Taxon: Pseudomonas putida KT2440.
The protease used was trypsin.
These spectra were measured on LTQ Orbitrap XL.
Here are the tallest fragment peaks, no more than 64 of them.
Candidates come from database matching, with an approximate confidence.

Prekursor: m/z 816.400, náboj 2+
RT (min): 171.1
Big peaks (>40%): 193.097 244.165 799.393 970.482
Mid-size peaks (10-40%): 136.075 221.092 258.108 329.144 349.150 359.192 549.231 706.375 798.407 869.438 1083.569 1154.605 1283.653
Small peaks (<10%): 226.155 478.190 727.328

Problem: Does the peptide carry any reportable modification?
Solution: Nope.

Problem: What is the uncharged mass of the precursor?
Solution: Mass (neutral) 1630.785 Da, computed as (m/z − 1.00728) × 2.

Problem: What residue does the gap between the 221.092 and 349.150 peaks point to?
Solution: The gap equals 128.058 and corresponds to glutamine (Q), which has a residue mass of 128.059.

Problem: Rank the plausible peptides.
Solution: GYQEAITYSFIDPK
Assignment confidence: very strong

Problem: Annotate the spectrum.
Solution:
mz,ion
136.075,immonium Y
193.097,a2+
221.092,b2+
226.155,y2-H2O+
244.165,y2+
258.108,QE internal
329.144,QEA internal
349.150,b3+
359.192,y3+
478.190,b4+
549.231,b5+
706.375,y6+
869.438,y7+
970.482,y8+
1083.569,y9+
1154.605,y10+
1283.653,y11+

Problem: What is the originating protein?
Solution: Phenylalanine--tRNA ligase beta subunit (pheT, Q88K22), residues 507 to 520.

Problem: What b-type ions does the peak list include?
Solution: b2, b3, b4 and b5.

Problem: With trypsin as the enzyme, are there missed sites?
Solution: Count: 0.

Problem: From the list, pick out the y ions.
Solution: y2, y3, y6, y7, y8, y9, y10 and y11.